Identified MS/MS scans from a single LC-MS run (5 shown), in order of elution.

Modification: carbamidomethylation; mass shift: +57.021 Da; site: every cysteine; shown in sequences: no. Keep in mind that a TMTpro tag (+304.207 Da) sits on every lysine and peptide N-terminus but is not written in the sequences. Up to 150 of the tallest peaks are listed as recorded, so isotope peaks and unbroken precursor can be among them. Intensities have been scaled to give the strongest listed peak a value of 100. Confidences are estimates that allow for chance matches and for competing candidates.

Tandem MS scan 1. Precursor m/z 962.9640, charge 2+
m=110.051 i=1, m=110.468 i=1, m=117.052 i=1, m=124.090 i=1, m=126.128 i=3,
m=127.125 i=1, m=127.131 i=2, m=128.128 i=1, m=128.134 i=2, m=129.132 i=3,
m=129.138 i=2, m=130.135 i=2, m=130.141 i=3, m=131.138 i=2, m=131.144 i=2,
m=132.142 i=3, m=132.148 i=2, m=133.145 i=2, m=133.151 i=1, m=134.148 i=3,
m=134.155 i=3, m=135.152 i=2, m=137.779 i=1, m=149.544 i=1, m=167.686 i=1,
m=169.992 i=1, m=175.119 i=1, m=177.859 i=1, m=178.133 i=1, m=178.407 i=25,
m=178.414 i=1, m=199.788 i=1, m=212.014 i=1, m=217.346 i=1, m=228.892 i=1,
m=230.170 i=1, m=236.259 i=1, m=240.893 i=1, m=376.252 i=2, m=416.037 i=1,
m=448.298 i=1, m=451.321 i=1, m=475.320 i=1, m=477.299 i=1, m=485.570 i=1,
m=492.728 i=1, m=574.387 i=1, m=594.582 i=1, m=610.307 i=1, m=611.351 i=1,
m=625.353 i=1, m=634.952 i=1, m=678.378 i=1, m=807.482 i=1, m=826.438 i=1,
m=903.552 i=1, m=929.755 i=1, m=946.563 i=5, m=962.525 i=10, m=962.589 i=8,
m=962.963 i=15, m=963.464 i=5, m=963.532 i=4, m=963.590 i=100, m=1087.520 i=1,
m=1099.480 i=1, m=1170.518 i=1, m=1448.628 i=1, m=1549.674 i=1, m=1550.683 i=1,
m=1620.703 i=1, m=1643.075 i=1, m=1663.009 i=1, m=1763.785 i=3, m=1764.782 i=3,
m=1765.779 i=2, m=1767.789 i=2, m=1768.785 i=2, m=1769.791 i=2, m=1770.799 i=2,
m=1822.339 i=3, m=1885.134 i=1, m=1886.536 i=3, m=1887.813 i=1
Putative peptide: ATGGSCTCAGSCK - very likely
Error: +1.9 ppm
From protein: Metallothionein-1E (MT1E, P04732)
Order not fixed by the main ion series: G3-S5, T7-C8, G10-S11
Annotation: tag reporter (126.13); tag reporter (127.13); tag reporter (127.13); tag reporter (128.13); tag reporter (128.13); tag reporter (129.13); tag reporter (129.14); tag reporter (130.14); tag reporter (130.14); tag reporter (131.14); tag reporter (131.14); tag reporter (132.14); tag reporter (132.15); tag reporter (133.15); tag reporter (133.15); tag reporter (134.15); tag reporter (134.16); tag reporter (135.15); b1 (376.25); y1 (451.32); b2 (477.30); y2 (611.35); b5 (678.38); y5 (826.44); parent 2+ (962.96); parent 2+ isotope (963.46); y7 (1087.52); b8 (1099.48); b9 (1170.52); y11 (1448.63); y12 (1549.67); y12 isotope (1550.68)

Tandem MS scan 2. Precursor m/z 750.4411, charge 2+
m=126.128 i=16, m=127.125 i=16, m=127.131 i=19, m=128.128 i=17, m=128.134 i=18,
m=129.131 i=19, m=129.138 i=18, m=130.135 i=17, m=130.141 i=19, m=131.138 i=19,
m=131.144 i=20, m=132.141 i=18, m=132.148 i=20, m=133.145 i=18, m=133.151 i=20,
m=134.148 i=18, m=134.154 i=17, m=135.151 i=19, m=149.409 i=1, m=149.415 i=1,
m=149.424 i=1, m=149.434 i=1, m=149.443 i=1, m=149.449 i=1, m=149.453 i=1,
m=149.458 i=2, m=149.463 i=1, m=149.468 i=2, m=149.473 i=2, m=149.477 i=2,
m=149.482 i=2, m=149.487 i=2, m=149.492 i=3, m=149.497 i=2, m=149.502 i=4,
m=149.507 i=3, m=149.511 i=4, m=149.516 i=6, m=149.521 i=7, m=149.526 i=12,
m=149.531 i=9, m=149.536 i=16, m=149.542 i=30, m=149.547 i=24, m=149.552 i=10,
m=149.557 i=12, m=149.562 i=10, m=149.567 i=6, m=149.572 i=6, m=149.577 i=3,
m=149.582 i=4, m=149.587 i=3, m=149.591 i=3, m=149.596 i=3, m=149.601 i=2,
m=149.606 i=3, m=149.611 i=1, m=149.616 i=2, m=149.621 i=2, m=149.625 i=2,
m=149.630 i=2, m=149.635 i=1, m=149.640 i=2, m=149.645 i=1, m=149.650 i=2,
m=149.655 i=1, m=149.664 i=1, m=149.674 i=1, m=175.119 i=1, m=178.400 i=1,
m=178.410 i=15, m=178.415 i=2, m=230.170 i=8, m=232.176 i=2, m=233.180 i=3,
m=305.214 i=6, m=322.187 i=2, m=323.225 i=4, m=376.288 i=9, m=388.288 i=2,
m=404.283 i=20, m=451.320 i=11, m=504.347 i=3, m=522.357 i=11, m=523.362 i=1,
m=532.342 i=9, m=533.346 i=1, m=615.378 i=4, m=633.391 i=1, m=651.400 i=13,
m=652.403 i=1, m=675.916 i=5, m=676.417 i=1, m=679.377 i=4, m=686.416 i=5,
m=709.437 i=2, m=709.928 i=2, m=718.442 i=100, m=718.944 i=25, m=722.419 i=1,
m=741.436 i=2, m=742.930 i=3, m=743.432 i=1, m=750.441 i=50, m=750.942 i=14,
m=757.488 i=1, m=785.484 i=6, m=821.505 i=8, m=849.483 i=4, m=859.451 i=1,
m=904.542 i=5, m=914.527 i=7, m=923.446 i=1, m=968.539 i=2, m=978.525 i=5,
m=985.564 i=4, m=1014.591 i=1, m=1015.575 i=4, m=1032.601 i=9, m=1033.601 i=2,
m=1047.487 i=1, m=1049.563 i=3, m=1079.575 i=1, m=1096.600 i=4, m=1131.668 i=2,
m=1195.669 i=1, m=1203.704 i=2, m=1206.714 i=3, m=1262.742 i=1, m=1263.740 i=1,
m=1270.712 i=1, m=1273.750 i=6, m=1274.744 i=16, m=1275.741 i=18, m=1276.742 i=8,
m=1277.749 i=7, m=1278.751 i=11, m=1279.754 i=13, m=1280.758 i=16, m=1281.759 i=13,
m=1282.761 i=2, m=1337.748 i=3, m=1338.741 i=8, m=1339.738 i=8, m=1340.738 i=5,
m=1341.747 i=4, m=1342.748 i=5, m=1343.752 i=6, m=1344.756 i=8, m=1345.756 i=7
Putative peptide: VQM[+15.9949]AVEAK - near certain
Error: +0.1 ppm
From protein: Trafficking protein particle complex subunit 3 (TRAPPC3, O43617)
Order not fixed by the main ion series: A4-V5
Annotation: tag reporter (126.13); tag reporter (127.13); tag reporter (127.13); tag reporter (128.13); tag reporter (128.13); tag reporter (129.13); tag reporter (129.14); tag reporter (130.14); tag reporter (130.14); tag reporter (131.14); tag reporter (131.14); tag reporter (132.14); tag reporter (132.15); tag reporter (133.15); tag reporter (133.15); tag reporter (134.15); tag reporter (134.15); tag reporter (135.15); cleaved tag (305.21); a1 (376.29); b1 (404.28); y1 (451.32); a2 (504.35); y2 (522.36); y2 isotope (523.36); b2 (532.34); b2 isotope (533.35); b3-CH4SO (615.38); y3-H2O (633.39); y3 (651.40); y3 isotope (652.40); b3 (679.38); b4-CH4SO (686.42); parent-CH4SO 2+ (718.44); parent-CH4SO 2+ isotope (718.94); parent-H2O 2+ (741.44); parent 2+ (750.44); parent 2+ isotope (750.94); b5-CH4SO (785.48); y5 (821.51); b5 (849.48); y6-CH4SO (904.54); b6-CH4SO (914.53); y6 (968.54); b6 (978.53); b7-CH4SO (985.56); y7-CH4SO (1032.60); y7-CH4SO isotope (1033.60); b7 (1049.56); y7-NH3 (1079.58); y7 (1096.60)

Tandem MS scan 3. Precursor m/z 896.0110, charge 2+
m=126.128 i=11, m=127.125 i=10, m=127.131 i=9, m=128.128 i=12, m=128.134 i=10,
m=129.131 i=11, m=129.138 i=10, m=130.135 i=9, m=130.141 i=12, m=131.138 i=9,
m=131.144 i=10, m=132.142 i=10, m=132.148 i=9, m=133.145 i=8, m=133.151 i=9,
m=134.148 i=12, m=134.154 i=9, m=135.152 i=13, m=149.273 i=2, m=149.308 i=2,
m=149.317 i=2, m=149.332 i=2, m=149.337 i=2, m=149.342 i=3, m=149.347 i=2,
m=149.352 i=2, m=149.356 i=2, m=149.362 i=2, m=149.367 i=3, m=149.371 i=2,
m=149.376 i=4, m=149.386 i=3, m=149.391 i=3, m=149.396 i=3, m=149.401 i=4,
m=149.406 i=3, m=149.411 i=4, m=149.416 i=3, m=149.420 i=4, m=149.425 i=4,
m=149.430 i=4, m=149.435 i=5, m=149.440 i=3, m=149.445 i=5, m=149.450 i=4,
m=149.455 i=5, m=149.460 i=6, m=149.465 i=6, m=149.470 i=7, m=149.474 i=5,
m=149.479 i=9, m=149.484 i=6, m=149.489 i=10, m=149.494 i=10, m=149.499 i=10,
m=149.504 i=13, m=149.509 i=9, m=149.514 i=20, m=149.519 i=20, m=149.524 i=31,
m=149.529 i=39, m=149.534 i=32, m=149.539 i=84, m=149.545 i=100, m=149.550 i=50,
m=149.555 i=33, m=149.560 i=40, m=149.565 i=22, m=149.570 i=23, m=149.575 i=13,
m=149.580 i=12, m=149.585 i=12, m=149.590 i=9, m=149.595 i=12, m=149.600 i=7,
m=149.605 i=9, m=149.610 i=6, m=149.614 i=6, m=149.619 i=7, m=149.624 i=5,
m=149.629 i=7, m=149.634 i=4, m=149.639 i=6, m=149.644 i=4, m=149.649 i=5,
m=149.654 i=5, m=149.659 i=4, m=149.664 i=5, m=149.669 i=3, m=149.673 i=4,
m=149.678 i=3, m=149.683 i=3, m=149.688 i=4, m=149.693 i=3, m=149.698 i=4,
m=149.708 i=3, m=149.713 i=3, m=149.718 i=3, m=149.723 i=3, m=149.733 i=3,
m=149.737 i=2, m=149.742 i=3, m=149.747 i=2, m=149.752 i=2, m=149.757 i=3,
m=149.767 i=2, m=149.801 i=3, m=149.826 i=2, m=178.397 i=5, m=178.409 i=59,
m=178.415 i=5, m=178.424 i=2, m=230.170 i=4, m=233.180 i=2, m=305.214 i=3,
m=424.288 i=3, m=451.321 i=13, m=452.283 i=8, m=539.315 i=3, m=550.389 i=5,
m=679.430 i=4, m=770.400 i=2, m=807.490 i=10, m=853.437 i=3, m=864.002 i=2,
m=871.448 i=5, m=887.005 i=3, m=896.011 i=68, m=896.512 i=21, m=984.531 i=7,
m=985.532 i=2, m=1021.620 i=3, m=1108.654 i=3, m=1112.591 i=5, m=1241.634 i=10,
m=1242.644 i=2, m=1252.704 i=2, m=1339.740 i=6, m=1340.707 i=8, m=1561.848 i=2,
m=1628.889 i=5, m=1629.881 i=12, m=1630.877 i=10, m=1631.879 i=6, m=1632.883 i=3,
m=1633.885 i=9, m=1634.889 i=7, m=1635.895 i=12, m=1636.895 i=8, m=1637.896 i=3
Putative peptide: FSGSSTIQEVK - very likely
Error: +0.2 ppm
From protein: FAS-associated factor 1 (FAF1, Q9UNN5)
Order not fixed by the main ion series: G3-S4
Annotation: tag reporter (126.13); tag reporter (127.13); tag reporter (127.13); tag reporter (128.13); tag reporter (128.13); tag reporter (129.13); tag reporter (129.14); tag reporter (130.14); tag reporter (130.14); tag reporter (131.14); tag reporter (131.14); tag reporter (132.14); tag reporter (132.15); tag reporter (133.15); tag reporter (133.15); tag reporter (134.15); tag reporter (134.15); tag reporter (135.15); cleaved tag (305.21); a1 (424.29); y1 (451.32); b1 (452.28); b2 (539.32); y2 (550.39); y3 (679.43); b5 (770.40); y4 (807.49); b6-H2O (853.44); b6 (871.45); parent-H2O 2+ (887.01); parent 2+ (896.01); parent 2+ isotope (896.51); b7 (984.53); b7 isotope (985.53); y6 (1021.62); y7 (1108.65); b8 (1112.59); b9 (1241.63); b9 isotope (1242.64); y9 (1252.70); y10 (1339.74); b10 (1340.71)

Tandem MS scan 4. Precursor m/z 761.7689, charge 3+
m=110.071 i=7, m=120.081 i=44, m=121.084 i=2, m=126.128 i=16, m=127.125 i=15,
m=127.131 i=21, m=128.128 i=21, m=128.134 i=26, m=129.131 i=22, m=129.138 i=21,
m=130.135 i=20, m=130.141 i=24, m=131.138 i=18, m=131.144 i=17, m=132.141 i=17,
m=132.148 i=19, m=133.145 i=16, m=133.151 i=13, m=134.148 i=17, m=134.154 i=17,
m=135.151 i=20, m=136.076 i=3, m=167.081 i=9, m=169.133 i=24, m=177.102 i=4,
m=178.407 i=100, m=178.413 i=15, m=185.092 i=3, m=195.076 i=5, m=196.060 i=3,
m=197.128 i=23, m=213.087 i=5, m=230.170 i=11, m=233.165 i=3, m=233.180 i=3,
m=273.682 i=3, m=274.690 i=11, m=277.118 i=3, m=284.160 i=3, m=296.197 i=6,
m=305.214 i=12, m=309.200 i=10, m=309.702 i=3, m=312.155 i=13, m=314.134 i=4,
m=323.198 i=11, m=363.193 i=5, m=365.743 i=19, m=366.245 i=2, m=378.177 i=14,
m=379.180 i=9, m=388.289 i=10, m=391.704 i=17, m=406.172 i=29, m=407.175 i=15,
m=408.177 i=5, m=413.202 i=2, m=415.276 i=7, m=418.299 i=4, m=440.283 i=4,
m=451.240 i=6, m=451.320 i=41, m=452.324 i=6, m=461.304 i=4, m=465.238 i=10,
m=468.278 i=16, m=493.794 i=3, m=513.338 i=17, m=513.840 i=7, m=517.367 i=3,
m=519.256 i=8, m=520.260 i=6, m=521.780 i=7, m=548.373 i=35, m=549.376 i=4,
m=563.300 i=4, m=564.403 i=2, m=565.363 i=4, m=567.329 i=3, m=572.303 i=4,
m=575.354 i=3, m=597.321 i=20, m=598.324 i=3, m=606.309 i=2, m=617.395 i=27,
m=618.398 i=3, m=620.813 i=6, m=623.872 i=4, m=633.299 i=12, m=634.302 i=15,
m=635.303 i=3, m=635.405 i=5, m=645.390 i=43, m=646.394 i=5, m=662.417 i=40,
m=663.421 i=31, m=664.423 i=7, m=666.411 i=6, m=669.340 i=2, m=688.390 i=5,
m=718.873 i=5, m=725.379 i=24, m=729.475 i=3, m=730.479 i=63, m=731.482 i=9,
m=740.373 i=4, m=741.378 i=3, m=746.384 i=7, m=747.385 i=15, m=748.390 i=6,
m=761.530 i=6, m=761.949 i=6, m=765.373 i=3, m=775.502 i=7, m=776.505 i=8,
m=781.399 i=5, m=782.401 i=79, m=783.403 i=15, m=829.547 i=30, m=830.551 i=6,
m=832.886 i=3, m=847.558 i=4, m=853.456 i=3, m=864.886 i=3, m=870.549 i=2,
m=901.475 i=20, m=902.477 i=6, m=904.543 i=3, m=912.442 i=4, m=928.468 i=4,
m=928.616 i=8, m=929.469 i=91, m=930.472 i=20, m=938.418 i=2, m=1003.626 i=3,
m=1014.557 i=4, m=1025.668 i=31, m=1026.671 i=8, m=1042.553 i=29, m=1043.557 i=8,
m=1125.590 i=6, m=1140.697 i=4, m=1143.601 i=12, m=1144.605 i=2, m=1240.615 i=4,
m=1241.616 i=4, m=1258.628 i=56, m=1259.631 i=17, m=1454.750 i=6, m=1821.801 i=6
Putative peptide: YEQGFITDPVVLS[-18.0106]PK - very likely
Error: +1.8 ppm
From protein: Inosine-5'-monophosphate dehydrogenase 2 (IMPDH2, P12268)
Order not fixed by the main ion series: none
Annotation: Imm-F (120.08); Imm-F isotope (121.08); tag reporter (126.13); tag reporter (127.13); tag reporter (127.13); tag reporter (128.13); tag reporter (128.13); tag reporter (129.13); tag reporter (129.14); tag reporter (130.14); tag reporter (130.14); tag reporter (131.14); tag reporter (131.14); tag reporter (132.14); tag reporter (132.15); tag reporter (133.15); tag reporter (133.15); tag reporter (134.15); tag reporter (134.15); tag reporter (135.15); Imm-Y (136.08); S[-18.0106]P internal (167.08); PV-CO internal (169.13); DP-CO internal (185.09); PV internal (197.13); DP internal (213.09); y2 2+ (274.69); PVV internal (296.20); cleaved tag (305.21); y3 2+ (309.20); y3 2+ isotope (309.70); DPV internal (312.16); TDP internal (314.13); y4 2+ (365.74); y4 2+ isotope (366.25); TDPV internal (413.20); y5 2+ (415.28); a1 (440.28); y1 (451.32); y1 isotope (452.32); b1 (468.28); y7 2+ (513.34); y7 2+ isotope (513.84); y2 (548.37); y2 isotope (549.38); PVVLS[-18.0106]P internal (575.35); b2 (597.32); b2 isotope (598.32); y3 (617.40); y3 isotope (618.40); b3 (725.38); y4 (730.48); y4 isotope (731.48); b4-NH3 (765.37); b4 (782.40); b4 isotope (783.40); y5 (829.55); y5 isotope (830.55); a5 (901.48); a5 isotope (902.48); b5-NH3 (912.44); y6 (928.62); b5 (929.47); b5 isotope (930.47); a6 (1014.56); y7 (1025.67); y7 isotope (1026.67); b6 (1042.55); b6 isotope (1043.56); b7-H2O (1125.59); y8 (1140.70); b7 (1143.60); b7 isotope (1144.61); b8-H2O (1240.62); b8-H2O isotope (1241.62); b8 (1258.63); b8 isotope (1259.63); b10 (1454.75)

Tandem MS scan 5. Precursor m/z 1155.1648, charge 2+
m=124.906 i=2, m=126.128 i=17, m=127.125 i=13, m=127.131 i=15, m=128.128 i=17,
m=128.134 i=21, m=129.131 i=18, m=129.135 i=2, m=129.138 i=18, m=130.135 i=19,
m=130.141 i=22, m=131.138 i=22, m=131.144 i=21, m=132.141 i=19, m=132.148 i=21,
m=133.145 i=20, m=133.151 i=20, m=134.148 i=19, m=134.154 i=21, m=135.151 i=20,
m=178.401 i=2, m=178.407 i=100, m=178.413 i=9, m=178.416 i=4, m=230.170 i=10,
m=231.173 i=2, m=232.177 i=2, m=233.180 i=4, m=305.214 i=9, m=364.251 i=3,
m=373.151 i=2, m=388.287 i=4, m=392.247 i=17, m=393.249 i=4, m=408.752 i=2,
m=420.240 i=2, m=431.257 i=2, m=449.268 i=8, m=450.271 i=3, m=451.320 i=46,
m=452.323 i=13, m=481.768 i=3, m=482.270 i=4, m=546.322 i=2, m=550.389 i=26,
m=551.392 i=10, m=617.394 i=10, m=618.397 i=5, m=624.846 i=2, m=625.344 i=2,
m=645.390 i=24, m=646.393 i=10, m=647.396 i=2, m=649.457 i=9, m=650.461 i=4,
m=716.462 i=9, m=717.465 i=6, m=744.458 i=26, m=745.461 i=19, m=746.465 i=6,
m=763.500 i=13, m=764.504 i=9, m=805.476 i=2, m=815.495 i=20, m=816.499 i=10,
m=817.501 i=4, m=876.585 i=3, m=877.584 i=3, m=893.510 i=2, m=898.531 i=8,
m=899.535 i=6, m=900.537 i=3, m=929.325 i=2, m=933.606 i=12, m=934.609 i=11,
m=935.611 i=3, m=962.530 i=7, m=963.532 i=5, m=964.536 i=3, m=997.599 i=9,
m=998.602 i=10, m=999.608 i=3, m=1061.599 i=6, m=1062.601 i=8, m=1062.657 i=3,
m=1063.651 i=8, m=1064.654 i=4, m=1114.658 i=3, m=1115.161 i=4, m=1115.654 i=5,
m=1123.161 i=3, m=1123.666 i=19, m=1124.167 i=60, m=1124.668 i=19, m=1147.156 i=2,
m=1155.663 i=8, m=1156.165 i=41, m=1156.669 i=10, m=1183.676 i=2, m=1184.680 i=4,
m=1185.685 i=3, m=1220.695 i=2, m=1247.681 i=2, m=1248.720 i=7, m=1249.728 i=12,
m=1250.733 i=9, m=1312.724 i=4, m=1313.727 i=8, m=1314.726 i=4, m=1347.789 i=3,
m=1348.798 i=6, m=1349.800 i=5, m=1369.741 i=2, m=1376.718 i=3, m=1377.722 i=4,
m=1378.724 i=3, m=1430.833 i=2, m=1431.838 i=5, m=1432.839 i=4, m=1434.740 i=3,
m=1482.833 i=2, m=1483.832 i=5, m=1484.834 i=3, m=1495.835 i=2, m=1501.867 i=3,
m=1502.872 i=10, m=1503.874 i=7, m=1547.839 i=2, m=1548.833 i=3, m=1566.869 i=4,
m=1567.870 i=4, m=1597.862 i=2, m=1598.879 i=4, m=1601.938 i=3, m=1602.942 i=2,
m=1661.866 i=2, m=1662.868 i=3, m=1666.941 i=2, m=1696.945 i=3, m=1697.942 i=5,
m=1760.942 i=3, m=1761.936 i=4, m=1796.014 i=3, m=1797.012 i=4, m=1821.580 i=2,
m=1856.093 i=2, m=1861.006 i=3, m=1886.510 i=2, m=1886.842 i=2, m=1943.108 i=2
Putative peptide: SGPVVAM[+15.9949]VWEGLNVVK - near certain
Error: +1.7 ppm
Order not fixed by the main ion series: none
Annotation: tag reporter (126.13); tag reporter (127.13); tag reporter (127.13); tag reporter (128.13); tag reporter (128.13); tag reporter (129.13); tag reporter (129.14); tag reporter (129.14); tag reporter (130.14); tag reporter (130.14); tag reporter (131.14); tag reporter (131.14); tag reporter (132.14); tag reporter (132.15); tag reporter (133.15); tag reporter (133.15); tag reporter (134.15); tag reporter (134.15); tag reporter (135.15); cleaved tag (305.21); a1 (364.25); WEG internal (373.15); b1 (392.25); b1 isotope (393.25); b2-H2O (431.26); b2 (449.27); b2 isotope (450.27); y1 (451.32); y1 isotope (452.32); b3 (546.32); y2 (550.39); y2 isotope (551.39); a4 (617.39); a4 isotope (618.40); b4 (645.39); b4 isotope (646.39); b4 2nd isotope (647.40); y3 (649.46); y3 isotope (650.46); a5 (716.46); a5 isotope (717.47); b5 (744.46); b5 isotope (745.46); b5 2nd isotope (746.47); y4 (763.50); y4 isotope (764.50); b6 (815.50); b6 isotope (816.50); b6 2nd isotope (817.50); y5 (876.59); y5 isotope (877.58); b7-CH4SO (898.53); b7-CH4SO isotope (899.54); b7-CH4SO 2nd isotope (900.54); y6 (933.61); y6 isotope (934.61); y6 2nd isotope (935.61); b7 (962.53); b7 isotope (963.53); b7 2nd isotope (964.54); b8-CH4SO (997.60); b8-CH4SO isotope (998.60); b8-CH4SO 2nd isotope (999.61); b8 (1061.60); b8 isotope (1062.60); y7 (1062.66); parent-CH4SO 2+ (1123.16); b9-CH4SO (1183.68); b9 (1247.68); y8 (1248.72); b10-CH4SO (1312.72); y9 (1347.79); b11-CH4SO (1369.74); b10 (1376.72); b10 isotope (1377.72); b10 2nd isotope (1378.72); y10-CH4SO (1430.83); b12-CH4SO (1482.83); y11-CH4SO (1501.87); y11-NH3 (1548.83)

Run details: Derived from Homo sapiens. Recorded for this sample: strain: HCT116; material: cell lysate; extract: soluble fraction after 48-58 °C heat gradient; multiplexed treatments: water control, O-acetyl-ADP-ribose, ADP-ribose, nicotinamide, NAD, AMP (1 mM each). The protease here was trypsin. Fragmentation was carried out by HCD, with Orbitrap Fusion Lumos as the instrument.